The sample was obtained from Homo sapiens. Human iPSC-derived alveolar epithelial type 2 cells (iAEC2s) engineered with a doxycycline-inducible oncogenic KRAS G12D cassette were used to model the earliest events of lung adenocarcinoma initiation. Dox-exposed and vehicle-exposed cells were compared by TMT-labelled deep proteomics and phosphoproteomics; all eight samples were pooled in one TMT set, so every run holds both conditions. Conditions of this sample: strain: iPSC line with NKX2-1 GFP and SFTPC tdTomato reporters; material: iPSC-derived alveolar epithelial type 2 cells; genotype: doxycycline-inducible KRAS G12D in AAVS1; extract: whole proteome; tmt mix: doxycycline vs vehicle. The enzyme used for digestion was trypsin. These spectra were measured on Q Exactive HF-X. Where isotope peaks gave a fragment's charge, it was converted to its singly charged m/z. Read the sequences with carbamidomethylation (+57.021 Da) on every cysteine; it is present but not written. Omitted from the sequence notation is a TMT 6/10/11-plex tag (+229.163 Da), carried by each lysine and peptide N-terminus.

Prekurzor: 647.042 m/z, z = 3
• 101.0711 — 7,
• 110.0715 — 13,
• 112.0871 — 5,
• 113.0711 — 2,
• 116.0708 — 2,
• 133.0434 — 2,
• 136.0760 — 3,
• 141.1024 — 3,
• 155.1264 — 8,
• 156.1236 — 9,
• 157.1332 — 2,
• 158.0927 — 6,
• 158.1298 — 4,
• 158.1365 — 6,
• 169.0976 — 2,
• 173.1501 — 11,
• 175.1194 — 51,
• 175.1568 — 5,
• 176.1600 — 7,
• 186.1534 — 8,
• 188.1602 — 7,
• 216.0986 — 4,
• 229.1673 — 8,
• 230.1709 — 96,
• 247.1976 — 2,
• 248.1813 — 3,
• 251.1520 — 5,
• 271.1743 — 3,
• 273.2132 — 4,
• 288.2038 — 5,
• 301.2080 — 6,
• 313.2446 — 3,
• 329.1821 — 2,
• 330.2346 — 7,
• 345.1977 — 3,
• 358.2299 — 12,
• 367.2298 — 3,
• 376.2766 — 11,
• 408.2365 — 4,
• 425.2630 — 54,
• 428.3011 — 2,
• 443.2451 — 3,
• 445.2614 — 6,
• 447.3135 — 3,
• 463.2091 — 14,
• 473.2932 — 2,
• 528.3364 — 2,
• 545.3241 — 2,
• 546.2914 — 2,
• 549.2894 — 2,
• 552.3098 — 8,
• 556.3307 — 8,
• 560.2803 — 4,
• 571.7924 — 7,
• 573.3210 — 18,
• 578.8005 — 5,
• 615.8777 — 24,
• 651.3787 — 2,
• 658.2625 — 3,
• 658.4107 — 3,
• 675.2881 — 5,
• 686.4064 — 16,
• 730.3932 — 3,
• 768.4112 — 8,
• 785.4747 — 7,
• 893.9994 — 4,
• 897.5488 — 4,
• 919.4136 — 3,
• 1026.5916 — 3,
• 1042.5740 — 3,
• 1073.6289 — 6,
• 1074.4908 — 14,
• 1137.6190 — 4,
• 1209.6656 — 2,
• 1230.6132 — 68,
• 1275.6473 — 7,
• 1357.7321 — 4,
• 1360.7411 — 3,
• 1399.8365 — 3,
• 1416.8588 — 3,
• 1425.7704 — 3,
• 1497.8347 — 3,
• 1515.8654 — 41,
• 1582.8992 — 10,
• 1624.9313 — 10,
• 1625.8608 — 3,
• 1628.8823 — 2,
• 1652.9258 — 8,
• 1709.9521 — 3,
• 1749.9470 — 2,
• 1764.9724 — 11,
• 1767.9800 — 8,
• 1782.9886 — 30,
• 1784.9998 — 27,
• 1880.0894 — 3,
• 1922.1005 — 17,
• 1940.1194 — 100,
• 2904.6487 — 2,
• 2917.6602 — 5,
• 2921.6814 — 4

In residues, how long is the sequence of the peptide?
A total of 12 residues.

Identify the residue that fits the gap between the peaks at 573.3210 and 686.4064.
Delta = 113.0854; match: leucine or isoleucine (L/I) (residue mass 113.0841).

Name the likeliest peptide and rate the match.
QSQLVQEKDHLR
Posterior probability: 99%

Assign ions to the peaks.
175.1194 y1 | 288.2038 y2 | 425.2630 y3 | 897.5488 y5 | 1026.5916 y6 | 358.2299 b1 | 445.2614 b2 | 573.3210 b3 | 686.4064 b4 | 785.4747 b5 | 1042.5740 b7 | 1399.8365 b8 | 158.0927 y1-NH3 | 271.1743 y2-NH3 | 408.2365 y3-NH3 | 1137.6190 y7-NH3 | 1497.8347 b9-NH3 | 330.2346 a1 | 545.3241 a3 | 658.4107 a4 | 329.1821 SQL internal | 730.3932 QEKD internal | 101.0711 imm Q | 110.0715 imm H | 112.0871 imm R-NH3 | 230.1709 cleaved tag

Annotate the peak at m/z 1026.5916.
Ion: y6. m/z: 1026.5916. Corresponds to the last 6 residues (EKDHLR), charge 1+.

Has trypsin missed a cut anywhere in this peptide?
The count is 1, after K8.

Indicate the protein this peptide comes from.
Alpha-taxilin (TXLNA, P40222), residues 217 to 228.

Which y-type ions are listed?
y1, y2, y3, y5 and y6.